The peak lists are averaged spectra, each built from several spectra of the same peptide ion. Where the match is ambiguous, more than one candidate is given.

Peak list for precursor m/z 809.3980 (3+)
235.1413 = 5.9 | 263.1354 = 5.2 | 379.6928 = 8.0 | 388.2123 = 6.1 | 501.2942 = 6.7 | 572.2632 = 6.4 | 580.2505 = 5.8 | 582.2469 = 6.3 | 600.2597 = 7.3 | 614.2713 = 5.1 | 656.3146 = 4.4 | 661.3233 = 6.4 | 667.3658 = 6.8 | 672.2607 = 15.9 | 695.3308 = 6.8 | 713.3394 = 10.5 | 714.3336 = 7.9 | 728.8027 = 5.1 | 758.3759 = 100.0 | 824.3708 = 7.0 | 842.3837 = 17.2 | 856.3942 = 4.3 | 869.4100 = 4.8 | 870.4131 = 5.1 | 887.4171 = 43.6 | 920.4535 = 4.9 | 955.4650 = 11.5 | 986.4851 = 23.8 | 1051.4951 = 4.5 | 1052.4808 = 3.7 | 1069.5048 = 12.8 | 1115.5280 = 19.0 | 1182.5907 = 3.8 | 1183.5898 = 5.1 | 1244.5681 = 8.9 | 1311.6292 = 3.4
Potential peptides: {"VYSSYLELNLEEVEPC(+57.02)LSGPK": 0.99}
Modifications: carbamidomethylation on C16
Formula: C108H168N24O37S
Cleavages seen: 14 of 20
Order not fixed by the main ion series: V1-Y2, S3-Y5, S18-K21
Fragment ions: 388.2123 (y4), 501.2942 (y5), 661.3233 (y6), 758.3759 (y7), 379.6928 (y7++), 887.4171 (y8), 986.4851 (y9), 1115.5280 (y10), 1244.5681 (y11), 263.1354 (b2), 600.2597 (b5), 713.3394 (b6), 842.3837 (b7), 955.4650 (b8), 1069.5048 (b9), 1182.5907 (b10), 1311.6292 (b11), 869.4100 (y8-H2O), 614.2713 (y11-NH3++), 582.2469 (b5-H2O), 695.3308 (b6-H2O), 824.3708 (b7-H2O), 1051.4951 (b9-H2O), 1052.4808 (b9-NH3), 235.1413 (a2), 572.2632 (a5), 714.3336 (b6 isotope), 870.4131 (y8-H2O isotope), 1183.5898 (b10 isotope)

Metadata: Material from Zea mays was analysed. Frag. method: CID.